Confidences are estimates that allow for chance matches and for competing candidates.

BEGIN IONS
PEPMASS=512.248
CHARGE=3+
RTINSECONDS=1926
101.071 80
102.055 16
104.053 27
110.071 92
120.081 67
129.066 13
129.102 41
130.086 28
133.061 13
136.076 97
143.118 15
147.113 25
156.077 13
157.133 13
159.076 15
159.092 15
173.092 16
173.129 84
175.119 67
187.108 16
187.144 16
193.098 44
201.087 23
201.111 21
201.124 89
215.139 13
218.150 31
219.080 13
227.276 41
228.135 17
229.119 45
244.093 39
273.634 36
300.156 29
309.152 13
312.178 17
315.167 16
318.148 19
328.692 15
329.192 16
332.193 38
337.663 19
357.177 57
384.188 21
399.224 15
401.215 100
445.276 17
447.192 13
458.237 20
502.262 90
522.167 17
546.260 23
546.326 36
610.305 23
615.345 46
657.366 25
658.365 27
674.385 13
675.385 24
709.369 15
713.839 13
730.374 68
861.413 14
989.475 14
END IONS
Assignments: 175.119 y1 +R, 401.215 y3 +PE, 201.111 y3^2, 502.262 y4 +T, 615.345 y5 +I, 730.374 y6 +D, 861.413 y7 +M, 989.475 y9 +AG, 229.119 b2 +ID, 300.156 b3 +A, 399.224 b4 +V, 546.260 b5 +M(+15.99), 384.188 y3-NH3, 357.177 y6-NH3^2, 201.124 a2, 318.148 int. AVM(+15.99), 102.055 immonium E, 104.053 immonium M
Matches: {"IDAVM(+15.99)AGMDITPER": "favoured", "VEAVM(+15.99)AGMDITPER": "outside chance"}
More than one sequence is compatible with the scan.

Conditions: The protease used was trypsin. Dissociation method: HCD.